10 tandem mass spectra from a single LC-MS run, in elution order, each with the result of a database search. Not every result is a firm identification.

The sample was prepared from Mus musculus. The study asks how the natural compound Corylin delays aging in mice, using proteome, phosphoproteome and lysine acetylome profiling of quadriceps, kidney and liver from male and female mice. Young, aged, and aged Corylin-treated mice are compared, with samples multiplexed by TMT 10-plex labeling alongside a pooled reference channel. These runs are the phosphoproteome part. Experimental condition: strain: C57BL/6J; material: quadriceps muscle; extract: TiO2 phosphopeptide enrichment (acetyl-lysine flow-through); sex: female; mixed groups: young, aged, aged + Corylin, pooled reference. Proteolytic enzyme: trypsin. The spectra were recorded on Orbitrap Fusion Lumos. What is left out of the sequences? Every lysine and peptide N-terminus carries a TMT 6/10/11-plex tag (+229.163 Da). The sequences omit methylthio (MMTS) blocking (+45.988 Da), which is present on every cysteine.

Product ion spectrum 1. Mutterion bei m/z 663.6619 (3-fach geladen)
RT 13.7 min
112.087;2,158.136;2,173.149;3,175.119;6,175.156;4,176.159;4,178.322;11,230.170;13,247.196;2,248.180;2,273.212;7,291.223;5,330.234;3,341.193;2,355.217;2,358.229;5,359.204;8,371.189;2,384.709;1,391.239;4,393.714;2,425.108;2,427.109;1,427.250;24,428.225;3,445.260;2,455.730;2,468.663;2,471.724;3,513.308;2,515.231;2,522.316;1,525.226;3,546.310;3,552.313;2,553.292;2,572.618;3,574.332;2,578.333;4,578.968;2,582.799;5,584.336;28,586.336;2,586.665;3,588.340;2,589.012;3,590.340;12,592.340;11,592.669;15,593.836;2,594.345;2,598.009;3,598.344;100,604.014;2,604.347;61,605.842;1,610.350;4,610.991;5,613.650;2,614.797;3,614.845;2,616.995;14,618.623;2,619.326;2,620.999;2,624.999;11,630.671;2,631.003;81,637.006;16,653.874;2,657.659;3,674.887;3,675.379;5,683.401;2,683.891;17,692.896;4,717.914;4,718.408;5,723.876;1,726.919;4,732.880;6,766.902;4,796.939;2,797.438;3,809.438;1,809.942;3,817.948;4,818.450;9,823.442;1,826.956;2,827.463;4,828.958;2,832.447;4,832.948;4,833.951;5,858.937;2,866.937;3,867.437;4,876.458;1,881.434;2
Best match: QS(ph)PGKSPSRS(ph)PSR
P(correct): 0.85
Could also be: QS(ph)PGKS(ph)PSRSPSR (0.05)
The fragments leave the site open.
Peak annotations (best match):
112.087 → Imm-R-NH3
175.119 → y1
230.170 → tag ion
330.234 → a1
341.193 → y3-H2O
358.229 → b1
359.204 → y3
384.709 → y7-H3PO4++
427.250 → b2-H3PO4
428.225 → y4-H3PO4
513.308 → b6-H3PO4++
525.226 → b2
553.292 → b6-H2O++
631.003 → prec-H3PO4+++
657.659 → prec-H2O+++
683.401 → b9-H3PO4++
683.891 → y11-H3PO4++
723.876 → b9-NH3++
732.880 → y11++
766.902 → b10-H3PO4++
858.937 → b12-H3PO4++

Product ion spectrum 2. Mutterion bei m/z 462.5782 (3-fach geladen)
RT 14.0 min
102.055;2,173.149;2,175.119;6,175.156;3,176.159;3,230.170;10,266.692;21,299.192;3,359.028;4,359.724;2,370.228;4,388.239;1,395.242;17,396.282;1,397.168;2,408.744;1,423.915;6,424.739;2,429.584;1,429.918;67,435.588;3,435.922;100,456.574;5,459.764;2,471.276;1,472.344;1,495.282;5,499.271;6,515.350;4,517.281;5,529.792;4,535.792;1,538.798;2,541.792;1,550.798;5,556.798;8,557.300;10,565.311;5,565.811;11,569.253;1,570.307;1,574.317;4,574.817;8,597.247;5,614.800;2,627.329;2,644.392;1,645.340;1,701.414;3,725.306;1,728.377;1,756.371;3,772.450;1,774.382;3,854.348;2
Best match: S(ph)AEAGEKR
P(correct): 0.99
Peak annotations:
102.055 → Imm-E
175.119 → y1
230.170 → tag ion
266.692 → y2++
359.724 → y4++
370.228 → b2-H3PO4
395.242 → y5++
397.168 → b1
429.918 → prec-H3PO4+++
456.574 → prec-H2O+++
459.764 → y6++
495.282 → y7++
499.271 → b3-H3PO4
515.350 → y2-NH3
569.253 → a3
570.307 → b4-H3PO4
597.247 → b3
627.329 → b5-H3PO4
644.392 → y3-NH3
701.414 → y4-NH3
725.306 → b5
756.371 → b6-H3PO4
772.450 → y5-NH3
854.348 → b6

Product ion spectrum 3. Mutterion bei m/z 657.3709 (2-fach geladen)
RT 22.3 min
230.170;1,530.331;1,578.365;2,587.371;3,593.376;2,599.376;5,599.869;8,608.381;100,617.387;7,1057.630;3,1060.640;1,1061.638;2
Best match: GALS(ph)KGSR
P(correct): 0.35
Could also be: GALSKGS(ph)R (0.25)
The fragments leave the site open.
Peak annotations (best match):
230.170 → tag ion
608.381 → prec-H3PO4++

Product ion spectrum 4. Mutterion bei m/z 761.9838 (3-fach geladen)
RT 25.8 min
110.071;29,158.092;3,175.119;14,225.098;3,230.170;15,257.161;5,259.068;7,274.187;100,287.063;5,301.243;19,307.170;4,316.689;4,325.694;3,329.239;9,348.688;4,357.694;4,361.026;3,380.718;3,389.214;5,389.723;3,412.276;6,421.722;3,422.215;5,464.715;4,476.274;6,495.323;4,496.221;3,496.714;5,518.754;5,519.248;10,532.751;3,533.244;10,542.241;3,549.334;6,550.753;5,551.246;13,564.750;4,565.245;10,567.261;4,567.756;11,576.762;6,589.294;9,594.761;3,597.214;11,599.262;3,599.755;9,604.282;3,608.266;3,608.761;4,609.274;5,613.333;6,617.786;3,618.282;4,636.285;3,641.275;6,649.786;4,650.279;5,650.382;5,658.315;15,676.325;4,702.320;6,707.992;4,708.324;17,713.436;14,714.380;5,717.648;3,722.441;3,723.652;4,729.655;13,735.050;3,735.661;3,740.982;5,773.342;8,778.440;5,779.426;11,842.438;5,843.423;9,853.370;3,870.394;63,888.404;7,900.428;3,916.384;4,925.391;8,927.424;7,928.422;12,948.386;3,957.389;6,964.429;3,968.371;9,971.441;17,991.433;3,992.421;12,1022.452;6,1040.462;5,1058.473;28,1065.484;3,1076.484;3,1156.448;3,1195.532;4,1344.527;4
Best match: VM(ox)HTQCHSTPDS(ph)AEDVR
P(correct): 0.95
Could also be: VM(ox)HTQCHST(ph)PDSAEDVR (0.05)
The fragments leave the site open.
Peak annotations (best match):
110.071 → Imm-H
158.092 → y1-NH3
175.119 → y1
225.098 → internal-HS
230.170 → tag ion
257.161 → y2-NH3
259.068 → internal-CH-CO
274.187 → y2
287.063 → internal-CH
301.243 → a1
307.170 → b3++
329.239 → b1
348.688 → b4-H2O++
357.694 → b4++
389.214 → y3
412.276 → b2-CH4SO
421.722 → b5++
476.274 → b2
496.221 → b6++
549.334 → b3-CH4SO
564.750 → b7++
589.294 → y5
599.262 → b8-H2O++
599.755 → b8-NH3++
608.266 → b8++
613.333 → b3
649.786 → b9-H2O++
650.279 → b9-NH3++
650.382 → b4-CH4SO
658.315 → y6-H3PO4
714.380 → b4
773.342 → y7-H3PO4
778.440 → b5-CH4SO
842.438 → b5
870.394 → y8-H3PO4
968.371 → y8
971.441 → y9-H3PO4
991.433 → b6
1058.473 → y10-H3PO4
1156.448 → y10
1195.532 → y11-H3PO4
1344.527 → y12-H3PO4

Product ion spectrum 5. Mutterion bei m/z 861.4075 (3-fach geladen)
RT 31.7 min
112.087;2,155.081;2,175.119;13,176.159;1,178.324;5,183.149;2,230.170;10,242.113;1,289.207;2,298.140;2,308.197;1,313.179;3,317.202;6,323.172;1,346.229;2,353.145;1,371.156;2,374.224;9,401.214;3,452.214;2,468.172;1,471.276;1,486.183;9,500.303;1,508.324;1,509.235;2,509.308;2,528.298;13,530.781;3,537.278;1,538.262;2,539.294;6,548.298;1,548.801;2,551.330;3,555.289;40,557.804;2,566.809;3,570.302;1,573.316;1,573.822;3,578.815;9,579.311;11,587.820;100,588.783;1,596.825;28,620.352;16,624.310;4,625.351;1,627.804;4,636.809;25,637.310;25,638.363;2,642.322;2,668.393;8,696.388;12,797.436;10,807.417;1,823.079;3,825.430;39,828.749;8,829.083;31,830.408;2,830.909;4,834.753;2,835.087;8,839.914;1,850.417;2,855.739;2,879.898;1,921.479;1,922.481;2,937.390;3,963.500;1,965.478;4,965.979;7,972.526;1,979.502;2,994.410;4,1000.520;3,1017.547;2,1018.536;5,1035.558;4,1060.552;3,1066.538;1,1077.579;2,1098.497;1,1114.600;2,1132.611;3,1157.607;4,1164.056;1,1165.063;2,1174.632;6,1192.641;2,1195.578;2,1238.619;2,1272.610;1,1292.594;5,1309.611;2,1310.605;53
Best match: SGPGPAEPGSEDPPLSRS(ph)PGPER
P(correct): 0.75
Could also be: SGPGPAEPGSEDPPLS(ph)RSPGPER (0.20)
The fragments leave the site open.
Peak annotations (best match):
112.087 → Imm-R-NH3
155.081 → internal-GP
175.119 → y1
230.170 → tag ion
242.113 → internal-PGS
289.207 → a1
298.140 → internal-PAE
308.197 → internal-PPL
317.202 → b1
323.172 → internal-PGPA
346.229 → a2
371.156 → internal-EPGS
374.224 → b2
401.214 → y3
452.214 → internal-PGPAE
471.276 → b3
486.183 → internal-PGSED
500.303 → a4
528.298 → b4
537.278 → y5-H2O
538.262 → y5-NH3
539.294 → y10-H3PO4++
551.330 → internal-PPLSR
555.289 → y5
587.820 → y11-H3PO4++
624.310 → y6-H3PO4
625.351 → b5
627.804 → y11-H2O++
636.809 → y11++
637.310 → y11++ isotope
668.393 → a6
696.388 → b6
797.436 → a7
807.417 → b7-H2O
825.430 → b7
828.749 → prec-H3PO4+++
830.408 → y16-H3PO4++
830.909 → y16-H3PO4++ isotope
855.739 → prec-NH3+++
922.481 → b8
965.478 → b18-H3PO4++
965.979 → b18-H3PO4++ isotope
979.502 → b9
1066.538 → b10
1077.579 → y10-H3PO4
1174.632 → y11-H3PO4
1195.578 → b11
1272.610 → y11
1292.594 → b12-H2O
1310.605 → b12

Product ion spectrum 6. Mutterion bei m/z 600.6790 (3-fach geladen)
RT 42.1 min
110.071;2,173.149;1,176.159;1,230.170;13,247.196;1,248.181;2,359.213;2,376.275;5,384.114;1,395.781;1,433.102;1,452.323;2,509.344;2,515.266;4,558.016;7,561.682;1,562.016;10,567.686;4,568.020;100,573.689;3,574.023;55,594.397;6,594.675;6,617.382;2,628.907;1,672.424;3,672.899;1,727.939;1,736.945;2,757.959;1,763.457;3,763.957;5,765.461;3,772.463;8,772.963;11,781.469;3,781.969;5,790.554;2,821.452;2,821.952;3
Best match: ESS(ph)GLNLGKK
P(correct): 0.90
Could also be: ES(ph)SGLNLGKK (0.10)
The fragments leave the site open.
Peak annotations (best match):
230.170 → tag ion
359.213 → b1
376.275 → y1
395.781 → y3++
452.323 → y4++
509.344 → y5++
515.266 → b3-H3PO4
568.020 → prec-H3PO4+++
594.397 → y7++
594.675 → prec-H2O+++
628.907 → y8-H3PO4++
672.424 → y9-H3PO4++
790.554 → y3

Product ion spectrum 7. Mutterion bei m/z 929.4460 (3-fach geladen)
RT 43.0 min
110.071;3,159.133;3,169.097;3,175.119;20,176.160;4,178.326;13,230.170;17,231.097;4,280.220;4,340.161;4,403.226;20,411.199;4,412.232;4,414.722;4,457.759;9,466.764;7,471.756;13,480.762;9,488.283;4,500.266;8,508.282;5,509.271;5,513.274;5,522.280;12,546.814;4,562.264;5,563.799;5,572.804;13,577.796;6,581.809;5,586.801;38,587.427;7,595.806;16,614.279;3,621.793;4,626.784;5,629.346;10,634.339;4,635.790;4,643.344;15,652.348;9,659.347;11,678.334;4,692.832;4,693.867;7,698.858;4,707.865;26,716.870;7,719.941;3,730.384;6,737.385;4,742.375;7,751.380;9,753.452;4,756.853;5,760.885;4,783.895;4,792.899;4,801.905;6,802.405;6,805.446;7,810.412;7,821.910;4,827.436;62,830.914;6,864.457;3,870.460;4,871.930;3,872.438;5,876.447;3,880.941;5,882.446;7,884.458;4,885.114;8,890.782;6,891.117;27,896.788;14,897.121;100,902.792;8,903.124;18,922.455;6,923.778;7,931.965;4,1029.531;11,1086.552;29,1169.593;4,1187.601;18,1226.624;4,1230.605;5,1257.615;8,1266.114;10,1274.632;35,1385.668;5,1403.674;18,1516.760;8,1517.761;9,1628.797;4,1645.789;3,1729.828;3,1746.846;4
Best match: KCS(ph)HTELESTGTTPAGNALER
P(correct): 0.98
Peak annotations:
110.071 → Imm-H
169.097 → internal-PA
175.119 → y1
230.170 → tag ion
231.097 → internal-TE
340.161 → internal-PAGN
403.226 → b3-H3PO4++
411.199 → internal-PAGNA
471.756 → b4-H3PO4++
488.283 → y4
522.280 → b5-H3PO4++
562.264 → b5-H2O++
586.801 → b6-H3PO4++
587.427 → b1
626.784 → b6-H2O++
635.790 → b6++
643.344 → b7-H3PO4++
659.347 → y6
707.865 → b8-H3PO4++
730.384 → y7
751.380 → b9-H3PO4++
756.853 → b8++
801.905 → b10-H3PO4++
802.405 → b10-H3PO4++ isotope
805.446 → b3-H3PO4
810.412 → y8-NH3
827.436 → y8
880.941 → b12-H3PO4++
896.788 → prec-H3PO4+++
923.778 → prec-NH3+++
1029.531 → y10
1086.552 → y11
1169.593 → y12-H2O
1187.601 → y12
1257.615 → y13-NH3
1274.632 → y13
1385.668 → y14-H2O
1403.674 → y14
1516.760 → y15
1517.761 → y15 isotope
1645.789 → y16
1729.828 → y17-NH3
1746.846 → y17

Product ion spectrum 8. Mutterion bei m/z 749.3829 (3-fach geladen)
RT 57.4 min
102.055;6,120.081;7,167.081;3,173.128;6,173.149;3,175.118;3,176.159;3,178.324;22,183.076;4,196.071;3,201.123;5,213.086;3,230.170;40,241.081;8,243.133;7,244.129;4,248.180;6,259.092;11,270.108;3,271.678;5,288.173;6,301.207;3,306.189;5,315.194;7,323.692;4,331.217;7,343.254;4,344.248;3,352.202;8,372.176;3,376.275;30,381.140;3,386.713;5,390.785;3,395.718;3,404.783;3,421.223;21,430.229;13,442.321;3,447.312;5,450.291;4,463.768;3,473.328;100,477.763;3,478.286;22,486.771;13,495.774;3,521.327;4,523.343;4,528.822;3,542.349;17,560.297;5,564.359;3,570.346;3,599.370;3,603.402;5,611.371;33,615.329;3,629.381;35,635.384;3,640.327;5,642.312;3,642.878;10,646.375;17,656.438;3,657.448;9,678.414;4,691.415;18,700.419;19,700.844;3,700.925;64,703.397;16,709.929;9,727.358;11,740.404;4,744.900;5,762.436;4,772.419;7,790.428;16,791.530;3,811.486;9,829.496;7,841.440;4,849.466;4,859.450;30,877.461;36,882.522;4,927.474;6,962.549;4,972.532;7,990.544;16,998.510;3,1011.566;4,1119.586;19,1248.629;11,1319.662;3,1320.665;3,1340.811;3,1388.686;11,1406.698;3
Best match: TFPAGSSLEEASLSS(ph)PK
P(correct): 0.99
Peak annotations:
102.055 → Imm-E
120.081 → Imm-F
173.128 → internal-SL-CO
201.123 → internal-SL
230.170 → tag ion
241.081 → internal-EE-H2O
243.133 → internal-LE
259.092 → internal-EE
271.678 → y3-H3PO4++
315.194 → y4-H3PO4++
331.217 → b1
372.176 → internal-LEE
376.275 → y1
450.291 → a2
473.328 → y2
478.286 → b2
542.349 → y3-H3PO4
629.381 → y4-H3PO4
640.327 → y3
646.375 → b4
703.397 → b5
727.358 → y4
762.436 → a6
772.419 → b6-H2O
790.428 → b6
829.496 → y6-H3PO4
849.466 → a7
859.450 → b7-H2O
877.461 → b7
927.474 → y6
962.549 → a8
972.532 → b8-H2O
990.544 → b8
998.510 → y7
1119.586 → b9
1248.629 → b10
1319.662 → b11
1320.665 → b11 isotope
1388.686 → b12-H2O
1406.698 → b12

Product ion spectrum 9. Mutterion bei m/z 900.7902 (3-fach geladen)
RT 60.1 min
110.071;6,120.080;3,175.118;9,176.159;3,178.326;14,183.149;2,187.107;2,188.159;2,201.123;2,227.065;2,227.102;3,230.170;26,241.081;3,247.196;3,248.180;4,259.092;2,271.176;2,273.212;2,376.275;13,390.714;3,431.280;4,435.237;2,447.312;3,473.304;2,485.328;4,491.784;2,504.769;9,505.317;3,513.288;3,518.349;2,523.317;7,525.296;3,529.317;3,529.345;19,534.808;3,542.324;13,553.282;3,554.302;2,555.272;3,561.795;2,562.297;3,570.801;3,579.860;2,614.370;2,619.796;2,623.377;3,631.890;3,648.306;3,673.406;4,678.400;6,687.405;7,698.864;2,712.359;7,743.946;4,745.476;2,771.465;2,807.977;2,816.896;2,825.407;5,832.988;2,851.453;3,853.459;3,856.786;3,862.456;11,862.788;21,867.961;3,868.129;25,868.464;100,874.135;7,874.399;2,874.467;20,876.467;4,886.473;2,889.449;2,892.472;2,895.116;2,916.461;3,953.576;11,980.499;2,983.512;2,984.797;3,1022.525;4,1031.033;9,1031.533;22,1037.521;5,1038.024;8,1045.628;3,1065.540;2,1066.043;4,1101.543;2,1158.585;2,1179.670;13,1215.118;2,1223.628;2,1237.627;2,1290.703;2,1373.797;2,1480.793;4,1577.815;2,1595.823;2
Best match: SRS(ph)PPDRDATEPEPLVDQLIR
P(correct): 0.98
Peak annotations:
175.118 → y1
230.170 → tag ion
271.176 → y2-NH3
473.304 → b2
529.345 → y4
542.324 → b3-H3PO4
561.795 → b8-H3PO4++
712.359 → b11-H3PO4++
825.407 → b13-H3PO4++
851.453 → b6-H3PO4
867.961 → y15-NH3++
868.129 → prec-H3PO4+++
874.399 → b13++
876.467 → y15++
895.116 → prec-NH3+++
953.576 → y8
1022.525 → y18-NH3++
1031.033 → y18++
1031.533 → y18++ isotope
1037.521 → b17-H3PO4++
1038.024 → b17-H3PO4++ isotope
1065.540 → y19-H3PO4++
1066.043 → y19-H3PO4++ isotope
1101.543 → b18-H3PO4++
1179.670 → y10
1290.703 → y11-H2O
1480.793 → y13
1577.815 → y14-H2O
1595.823 → y14

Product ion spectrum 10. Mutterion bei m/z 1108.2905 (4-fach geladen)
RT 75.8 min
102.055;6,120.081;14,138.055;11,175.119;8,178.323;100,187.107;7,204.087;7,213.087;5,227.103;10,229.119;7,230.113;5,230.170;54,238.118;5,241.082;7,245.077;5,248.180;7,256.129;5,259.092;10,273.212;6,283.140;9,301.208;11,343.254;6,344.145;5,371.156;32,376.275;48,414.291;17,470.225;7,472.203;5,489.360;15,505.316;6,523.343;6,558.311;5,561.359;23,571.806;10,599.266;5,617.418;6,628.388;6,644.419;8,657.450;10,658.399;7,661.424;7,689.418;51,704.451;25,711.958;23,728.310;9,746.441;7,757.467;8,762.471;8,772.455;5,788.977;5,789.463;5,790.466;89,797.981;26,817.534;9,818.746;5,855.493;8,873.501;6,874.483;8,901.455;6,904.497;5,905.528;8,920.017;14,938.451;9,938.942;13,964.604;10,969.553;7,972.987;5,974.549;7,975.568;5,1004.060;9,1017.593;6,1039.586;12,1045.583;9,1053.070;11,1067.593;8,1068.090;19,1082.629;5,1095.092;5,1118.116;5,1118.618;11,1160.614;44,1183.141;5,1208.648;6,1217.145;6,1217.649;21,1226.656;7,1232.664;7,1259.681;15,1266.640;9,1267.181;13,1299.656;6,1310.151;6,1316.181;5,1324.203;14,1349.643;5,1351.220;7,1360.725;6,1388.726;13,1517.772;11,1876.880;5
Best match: ALFQTPSADVEEANVS(ph)ETGAS(ph)VENGDKTFISQLK
P(correct): 0.65
Could also be: ALFQTPSADVEEANVSET(ph)GAS(ph)VENGDKTFISQLK (0.20); ALFQTPSADVEEANVS(ph)ET(ph)GASVENGDKTFISQLK (0.15)
The fragments leave the site open.
Peak annotations (best match):
102.055 → Imm-E
120.081 → Imm-F
229.119 → internal-VE
230.113 → internal-QT
230.170 → tag ion
238.118 → internal-PSA-H2O
241.082 → internal-EE-H2O
256.129 → internal-PSA
259.092 → internal-EE
273.212 → a1
301.208 → b1
344.145 → internal-DVE
371.156 → internal-PSAD
376.275 → y1
414.291 → b2
470.225 → internal-PSADV
489.360 → y2
561.359 → b3
599.266 → internal-PSADVE
617.418 → y3
661.424 → a4
689.418 → b4
704.451 → y4
711.958 → y8++
762.471 → a5
772.455 → b5-H2O
788.977 → y10-H2O++
789.463 → y10-NH3++
790.466 → b5
797.981 → y10++
817.534 → y5
964.604 → y6
974.549 → b7
1017.593 → a8
1045.583 → b8
1067.593 → y16-H3PO4++
1068.090 → y16-H3PO4++ isotope
1118.116 → y17-H3PO4++
1118.618 → y17-H3PO4++ isotope
1160.614 → b9
1259.681 → b10
1360.725 → a11
1388.726 → b11
1517.772 → b12